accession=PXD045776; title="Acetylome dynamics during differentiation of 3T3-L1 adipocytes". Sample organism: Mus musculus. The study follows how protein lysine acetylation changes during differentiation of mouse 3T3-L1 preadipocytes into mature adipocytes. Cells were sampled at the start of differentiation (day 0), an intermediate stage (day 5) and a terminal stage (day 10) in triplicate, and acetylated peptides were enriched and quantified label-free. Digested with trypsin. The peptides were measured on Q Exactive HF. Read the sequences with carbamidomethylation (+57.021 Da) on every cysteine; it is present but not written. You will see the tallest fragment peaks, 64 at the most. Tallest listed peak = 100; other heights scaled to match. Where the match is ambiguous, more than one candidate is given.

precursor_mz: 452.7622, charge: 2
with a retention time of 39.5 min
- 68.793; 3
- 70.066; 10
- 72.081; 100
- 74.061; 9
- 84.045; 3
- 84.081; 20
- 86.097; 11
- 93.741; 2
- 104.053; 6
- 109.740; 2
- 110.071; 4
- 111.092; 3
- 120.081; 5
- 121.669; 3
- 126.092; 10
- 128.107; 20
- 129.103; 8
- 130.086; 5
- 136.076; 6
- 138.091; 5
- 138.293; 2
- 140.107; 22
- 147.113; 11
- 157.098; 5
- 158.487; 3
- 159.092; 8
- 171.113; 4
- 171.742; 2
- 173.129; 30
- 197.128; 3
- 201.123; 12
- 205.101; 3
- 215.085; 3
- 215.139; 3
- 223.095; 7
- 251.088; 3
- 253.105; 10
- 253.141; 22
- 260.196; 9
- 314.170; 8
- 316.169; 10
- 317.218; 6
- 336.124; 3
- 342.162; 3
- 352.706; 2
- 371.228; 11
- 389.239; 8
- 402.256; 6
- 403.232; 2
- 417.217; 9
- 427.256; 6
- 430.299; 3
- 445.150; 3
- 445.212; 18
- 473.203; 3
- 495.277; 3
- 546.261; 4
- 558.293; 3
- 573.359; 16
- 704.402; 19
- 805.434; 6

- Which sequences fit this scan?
  VTMK[Propionyl]ELK
Conf.: 0.90
Runners-up: -

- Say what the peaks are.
  147.113 y1; 260.196 y2; 389.239 y3; 573.359 y4; 704.402 y5; 352.706 y5^2; 403.232 y6^2; 201.123 b2; 129.103 y1-H2O; 130.086 y1-NH3; 371.228 y3-H2O; 173.129 a2; 314.170 internal K[Propionyl]E; 316.169 internal MK[Propionyl]; 417.217 internal TMK[Propionyl]; 427.256 internal K[Propionyl]EL; 445.212 internal MK[Propionyl]E; 546.261 internal TMK[Propionyl]E; 558.293 internal MK[Propionyl]EL; 72.081 imm. V; 74.061 imm. T; 84.045 imm. E-H2O; 84.081 imm. K-NH3; 86.097 imm. L/I; 104.053 imm. M

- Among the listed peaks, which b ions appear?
  b2.